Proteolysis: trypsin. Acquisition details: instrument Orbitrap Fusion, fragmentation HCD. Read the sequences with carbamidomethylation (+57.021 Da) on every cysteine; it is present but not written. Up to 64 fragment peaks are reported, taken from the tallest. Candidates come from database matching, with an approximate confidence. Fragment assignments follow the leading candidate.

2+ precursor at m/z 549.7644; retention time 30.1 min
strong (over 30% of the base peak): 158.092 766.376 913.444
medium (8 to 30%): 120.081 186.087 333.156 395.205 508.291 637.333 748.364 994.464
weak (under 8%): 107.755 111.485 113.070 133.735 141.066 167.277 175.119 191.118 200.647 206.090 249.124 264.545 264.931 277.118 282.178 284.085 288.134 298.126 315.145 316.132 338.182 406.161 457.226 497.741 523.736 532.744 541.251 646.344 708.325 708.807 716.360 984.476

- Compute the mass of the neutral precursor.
  With 1.00728 as the proton mass, (m/z − 1.00728) × 2 = 1097.514 Da.

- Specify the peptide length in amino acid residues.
  Its length is 9 residues.

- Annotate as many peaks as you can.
  y1 (175.119) | y2 (338.182) | y3 (395.205) | y4 (508.291) | y5 (637.333) | y6 (766.376) | y7 (913.444) | y7 2+ (457.226) | y8 (984.476) | b2 (186.087) | b3 (333.156) | y6-H2O (748.364) | b3-H2O (315.145) | b3-NH3 (316.132) | a2 (158.092) | prec-NH3 2+ (541.251) | internal FE-CO (249.124) | internal FE (277.118) | internal FEE (406.161) | imm(F) (120.081)

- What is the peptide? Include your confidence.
  NAFEELGYR, secure, 99%

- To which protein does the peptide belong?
  Putative ribosomal N-acetyltransferase YdaF (ydaF2, A0A0D8FSE5), residues 202 to 210.

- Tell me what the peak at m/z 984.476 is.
  mz=984.476; ion=y8; description=the last 8 residues (AFEELGYR), charge 1+

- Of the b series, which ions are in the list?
  b2 and b3.

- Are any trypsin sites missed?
  Missed sites: 0.